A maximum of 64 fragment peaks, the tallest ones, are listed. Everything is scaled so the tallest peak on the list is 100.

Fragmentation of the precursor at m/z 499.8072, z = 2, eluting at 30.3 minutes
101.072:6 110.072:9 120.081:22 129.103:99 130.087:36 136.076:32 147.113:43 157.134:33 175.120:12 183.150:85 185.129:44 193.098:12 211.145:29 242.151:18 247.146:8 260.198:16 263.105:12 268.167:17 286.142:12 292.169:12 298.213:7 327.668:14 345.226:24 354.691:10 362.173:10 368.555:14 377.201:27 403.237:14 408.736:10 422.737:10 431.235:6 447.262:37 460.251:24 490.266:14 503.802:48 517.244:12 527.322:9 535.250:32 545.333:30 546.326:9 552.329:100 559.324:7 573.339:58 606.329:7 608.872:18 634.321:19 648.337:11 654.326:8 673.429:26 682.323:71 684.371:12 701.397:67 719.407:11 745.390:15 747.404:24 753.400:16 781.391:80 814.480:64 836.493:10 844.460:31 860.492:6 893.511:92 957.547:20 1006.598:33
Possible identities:
1. ALLQIDGLR (confidence 99%)
Formula: C44H79N13O13; Calculated monoisotopic mass: 997.5920 Da; Precursor mass error: +7.8 ppm; Intensity explained: 21%; Cleavages seen: 6 of 8; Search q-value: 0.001; Residues whose order the peaks leave open: A1-L2, G7-L8
Assigned peaks: y1 at 175.120, y3 at 345.226, y4 at 460.251, y5 at 573.339, y6 at 701.397, y7 at 814.480, b2 at 185.129, b3 at 298.213, y6-NH3 at 684.371, a2 at 157.134, int(IDG) at 286.142, imm. Q at 101.072
Further peaks fit a co-eluting peptide: AGYKDFVLPLGYKGEVIK [z=4] - y1 at 147.113, y2 at 260.198, b5 at 535.250, y5 at 545.333, y6 at 673.429, b6 at 682.323, b7 at 781.391, y7 at 836.493, y8 at 893.511, y9 at 1006.598

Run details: Organisms in this study: Nitratidesulfovibrio vulgaris str. Hildenborough and Methanococcus maripaludis S2. Proteins were digested with trypsin. Fragmentation was carried out by HCD, with Orbitrap Exploris 480 as the instrument.